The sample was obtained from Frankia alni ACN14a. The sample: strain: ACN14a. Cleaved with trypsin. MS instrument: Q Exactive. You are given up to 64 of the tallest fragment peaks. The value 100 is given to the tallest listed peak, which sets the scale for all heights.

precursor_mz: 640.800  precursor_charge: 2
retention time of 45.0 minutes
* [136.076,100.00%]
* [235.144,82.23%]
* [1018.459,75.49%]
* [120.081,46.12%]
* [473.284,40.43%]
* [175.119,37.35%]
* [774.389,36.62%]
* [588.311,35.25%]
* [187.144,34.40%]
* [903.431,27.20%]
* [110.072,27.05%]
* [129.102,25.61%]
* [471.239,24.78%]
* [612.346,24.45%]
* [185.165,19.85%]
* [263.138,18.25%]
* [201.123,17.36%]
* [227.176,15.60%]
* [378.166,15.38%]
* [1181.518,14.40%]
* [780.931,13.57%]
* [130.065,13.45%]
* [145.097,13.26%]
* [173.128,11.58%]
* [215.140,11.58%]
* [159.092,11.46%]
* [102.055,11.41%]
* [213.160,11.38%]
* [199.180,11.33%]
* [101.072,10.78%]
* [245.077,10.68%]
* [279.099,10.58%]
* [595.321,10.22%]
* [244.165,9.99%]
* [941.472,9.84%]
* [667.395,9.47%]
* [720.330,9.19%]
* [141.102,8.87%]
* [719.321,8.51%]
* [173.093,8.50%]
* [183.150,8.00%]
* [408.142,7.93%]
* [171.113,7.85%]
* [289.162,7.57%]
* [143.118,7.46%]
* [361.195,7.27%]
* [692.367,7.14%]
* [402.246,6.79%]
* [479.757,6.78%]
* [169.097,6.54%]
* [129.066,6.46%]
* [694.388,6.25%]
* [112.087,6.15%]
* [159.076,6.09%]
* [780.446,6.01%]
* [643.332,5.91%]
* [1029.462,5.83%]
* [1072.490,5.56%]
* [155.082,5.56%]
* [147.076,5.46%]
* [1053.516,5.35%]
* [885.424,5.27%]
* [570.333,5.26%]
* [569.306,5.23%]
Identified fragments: y1 +R 175.12, y2 +N 289.16, y3 +L 402.25, y4 +A 473.28, y5 +D 588.31, y6 +W 774.39, y7 +E 903.43, y8 +D 1018.46, y9 +Y 1181.52, b2 +VY 263.14, b3 +D 378.17, y7-18 885.42, a2 235.14, int(DE) 245.08, int(YD) 279.10, int(YDE) 408.14, immonium E 102.06, immonium R-17 112.09, immonium Y 136.08, immonium W 159.09
Ranked matches:
1. VYDEWDALNR (99%)
Modified residues: none
Elemental formula: C57H81N15O19
Calculated mass: 1279.5833 Da
Backbone bonds with an ion: 9 of 9
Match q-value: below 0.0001
Stretches of unproven order: none